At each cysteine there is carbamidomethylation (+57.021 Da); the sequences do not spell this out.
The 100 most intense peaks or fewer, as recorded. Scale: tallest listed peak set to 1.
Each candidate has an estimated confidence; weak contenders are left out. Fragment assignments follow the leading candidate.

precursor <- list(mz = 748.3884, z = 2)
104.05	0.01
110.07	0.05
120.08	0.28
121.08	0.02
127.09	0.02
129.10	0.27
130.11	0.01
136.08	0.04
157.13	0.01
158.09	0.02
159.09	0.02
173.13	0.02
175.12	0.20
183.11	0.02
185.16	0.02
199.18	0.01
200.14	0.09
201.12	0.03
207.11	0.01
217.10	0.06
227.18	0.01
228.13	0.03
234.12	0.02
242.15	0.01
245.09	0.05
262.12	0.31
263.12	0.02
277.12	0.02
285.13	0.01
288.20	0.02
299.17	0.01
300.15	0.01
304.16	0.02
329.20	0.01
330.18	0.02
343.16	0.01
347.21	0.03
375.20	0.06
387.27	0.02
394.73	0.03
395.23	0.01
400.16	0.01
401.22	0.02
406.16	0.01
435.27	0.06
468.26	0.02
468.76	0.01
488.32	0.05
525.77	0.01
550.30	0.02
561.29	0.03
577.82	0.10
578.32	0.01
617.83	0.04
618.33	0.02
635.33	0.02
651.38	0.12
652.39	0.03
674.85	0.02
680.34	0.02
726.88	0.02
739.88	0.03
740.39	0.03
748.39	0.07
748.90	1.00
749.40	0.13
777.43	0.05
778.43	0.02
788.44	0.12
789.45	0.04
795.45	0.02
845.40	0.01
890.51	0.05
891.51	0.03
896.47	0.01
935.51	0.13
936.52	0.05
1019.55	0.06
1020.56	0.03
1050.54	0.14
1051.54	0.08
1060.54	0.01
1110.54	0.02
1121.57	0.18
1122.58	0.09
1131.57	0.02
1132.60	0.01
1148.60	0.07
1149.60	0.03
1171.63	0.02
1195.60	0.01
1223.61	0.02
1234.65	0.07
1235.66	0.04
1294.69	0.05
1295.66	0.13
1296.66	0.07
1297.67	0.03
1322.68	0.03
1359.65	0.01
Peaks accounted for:
110.07 → immonium H
120.08 → immonium F
121.08 → immonium F M+1
136.08 → immonium Y
158.09 → y1-NH3
173.13 → internal-TV-CO
175.12 → y1
183.11 → internal-TV-H2O
200.14 → internal-NL-CO
201.12 → internal-TV
228.13 → internal-NL
234.12 → a2
245.09 → b2-NH3
262.12 → b2
263.12 → b2 M+1
285.13 → internal-FH
288.20 → y2
299.17 → internal-NLA
300.15 → internal-LAD
347.21 → a3
375.20 → b3
387.27 → y3
394.73 → y6²⁺
395.23 → y6²⁺ M+1
400.16 → internal-DFH
468.26 → y7²⁺
468.76 → y7²⁺ M+1
488.32 → y4
525.77 → y8²⁺
561.29 → y9²⁺
617.83 → y10²⁺
618.33 → y10²⁺ M+1
651.38 → y5
652.39 → y5 M+1
674.85 → y11²⁺
739.88 → prec-NH3²⁺
740.39 → prec-NH3²⁺ M+1
748.39 → prec²⁺
788.44 → y6
789.45 → y6 M+1
845.40 → b7
935.51 → y7
936.52 → y7 M+1
1050.54 → y8
1051.54 → y8 M+1
1121.57 → y9
1122.58 → y9 M+1
1234.65 → y10
1235.66 → y10 M+1
Best match: FNLADFHYTVLR
Est. probability: 0.99
Modified residues: none; Formula: C71H102N18O18; Calculated mass: 1494.7619 Da; Share of listed intensity explained: 51%; Cleavages seen: 11 of 11; Neutral mass: 1494.762 Da; Residues the ladder does not order: none

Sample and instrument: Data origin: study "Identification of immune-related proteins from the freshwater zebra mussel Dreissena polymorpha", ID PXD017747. The sample comes from Dreissena polymorpha. Digest: trypsin. What were the spectra measured on? Q Exactive HF.